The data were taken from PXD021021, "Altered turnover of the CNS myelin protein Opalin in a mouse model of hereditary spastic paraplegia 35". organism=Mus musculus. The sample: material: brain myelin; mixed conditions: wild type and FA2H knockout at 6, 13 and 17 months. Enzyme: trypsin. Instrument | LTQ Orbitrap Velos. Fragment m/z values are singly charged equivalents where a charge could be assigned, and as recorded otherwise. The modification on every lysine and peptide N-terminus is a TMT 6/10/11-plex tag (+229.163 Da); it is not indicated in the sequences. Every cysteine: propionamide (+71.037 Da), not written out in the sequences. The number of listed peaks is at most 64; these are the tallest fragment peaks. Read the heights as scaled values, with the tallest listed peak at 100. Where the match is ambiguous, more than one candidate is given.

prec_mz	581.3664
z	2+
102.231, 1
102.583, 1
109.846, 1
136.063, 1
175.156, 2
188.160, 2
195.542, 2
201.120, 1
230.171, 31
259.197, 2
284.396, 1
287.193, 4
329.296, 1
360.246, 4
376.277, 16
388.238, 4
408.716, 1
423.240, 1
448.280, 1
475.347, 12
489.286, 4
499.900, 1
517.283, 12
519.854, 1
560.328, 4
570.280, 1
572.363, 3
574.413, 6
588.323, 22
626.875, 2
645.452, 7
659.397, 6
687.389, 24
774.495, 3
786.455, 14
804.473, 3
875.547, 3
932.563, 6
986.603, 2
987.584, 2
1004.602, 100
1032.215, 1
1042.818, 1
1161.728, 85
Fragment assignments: 376.277 (y1 +K) | 475.347 (y2 +V) | 574.413 (y3 +V) | 645.452 (y4 +A) | 774.495 (y5 +E) | 875.547 (y6 +T) | 287.193 (b1 +G) | 388.238 (b2 +T) | 517.283 (b3 +E) | 588.323 (b4 +A) | 687.389 (b5 +V) | 786.455 (b6 +V) | 259.197 (a1) | 360.246 (a2) | 489.286 (a3) | 560.328 (a4) | 659.397 (a5) | 572.363 (p-18^2+) | 1161.728 (p) | 230.171 (tag ion)
Putative peptide: GTEAVVK
Conf.: 99%
Modifications: only the fixed ones | Calculated monoisotopic mass: 1160.7171 Da | Mass error: +1.0 ppm | Intensity explained: 65% | Protein match: Plasma membrane calcium-transporting ATPase 2 (Atp2b2, Q9R0K7) | Location: 39-45 | Protein's organism: Mus musculus